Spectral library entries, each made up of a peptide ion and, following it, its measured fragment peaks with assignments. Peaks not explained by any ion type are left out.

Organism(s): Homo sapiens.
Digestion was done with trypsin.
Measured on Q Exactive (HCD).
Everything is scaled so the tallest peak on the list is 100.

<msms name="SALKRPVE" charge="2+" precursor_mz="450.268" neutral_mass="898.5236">
<mass>130.05 131.08 148.06 159.08 169.13 197.13 242.19 285.20 306.18 314.69 344.18 371.23 376.74 398.29 406.75 481.32 482.27 483.26 500.28 556.36 610.37 611.35 628.38 741.46 812.50</mass>
<i>4 58 11 36 7 8 4 6 3 6 10 41 5 9 24 9 3 6 42 7 3 5 100 74 5</i>
<ion>"y1-H2O" "a2" "y1" "b2" "internal PV-CO" "internal PV" "internal LK" "internal KR" "y5-NH3++" "y5++" "y3" "y6++" "b7++" "internal LKR" "y7++" "internal KRPV" "y4-H2O" "y4-NH3" "y4" "b5" "y5-H2O" "y5-NH3" "y5" "y6" "y7"</ion>
</msms>
How sure: confident

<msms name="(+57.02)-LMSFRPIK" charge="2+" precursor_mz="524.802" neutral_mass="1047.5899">
<mass>129.10 130.09 143.12 147.11 274.16 302.15 357.25 391.21 513.35 522.25 660.42 729.44 730.43 747.45 860.48 861.47 874.49 878.49 902.49</mass>
<i>4 4 100 5 14 3 6 12 3 6 8 3 6 79 4 6 4 51 2</i>
<ion>"y1-H2O" "y1-NH3" "a1" "y1" "a2" "b2" "y3" "internal SFR" "y4" "internal MSFR" "y5" "y6-H2O" "y6-NH3" "y6" "y7-H2O" "y7-NH3" "a7" "y7" "b7"</ion>
</msms>
How sure: fairly confident

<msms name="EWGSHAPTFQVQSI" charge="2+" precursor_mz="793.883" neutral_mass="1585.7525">
<mass>132.10 159.09 198.09 201.12 216.10 219.13 228.13 276.13 288.13 298.12 315.17 329.18 347.19 474.23 571.25 579.23 597.24 640.28 650.27 668.28 729.37 848.37 866.38 995.44 1013.45 1123.49 1141.50 1222.56 1240.57</mass>
<i>35 16 25 12 25 43 55 38 18 15 16 73 21 16 28 39 27 25 58 100 43 54 20 25 46 35 73 15 47</i>
<ion>"y1" "imm. W" "internal QS-H2O" "y2-H2O" "internal QS" "y2" "internal QV" "internal FQ" "a2" "b2-H2O" "internal VQS" "y3-H2O" "y3" "internal PTFQ" "b10++" "b5-H2O" "b5" "a6" "b6-H2O" "b6" "y13++" "b8-H2O" "b8" "b9-H2O" "b9" "b10-H2O" "b10" "b11-H2O" "b11"</ion>
</msms>
How sure: confident

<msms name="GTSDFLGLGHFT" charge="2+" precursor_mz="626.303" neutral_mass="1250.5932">
<mass>131.08 141.07 159.08 228.10 308.17 342.16 343.12 350.13 361.14 365.19 404.19 461.21 490.20 631.32 744.40 891.47</mass>
<i>43 20 49 26 15 35 29 28 21 60 39 49 21 100 57 19</i>
<ion>"a2" "b2-H2O" "b2" "b3-H2O" "internal LGH" "internal GHF" "b4-H2O" "internal SDF" "b4" "internal GLGH" "y3" "y4" "b5-H2O" "y6" "y7" "y8"</ion>
</msms>
How sure: confident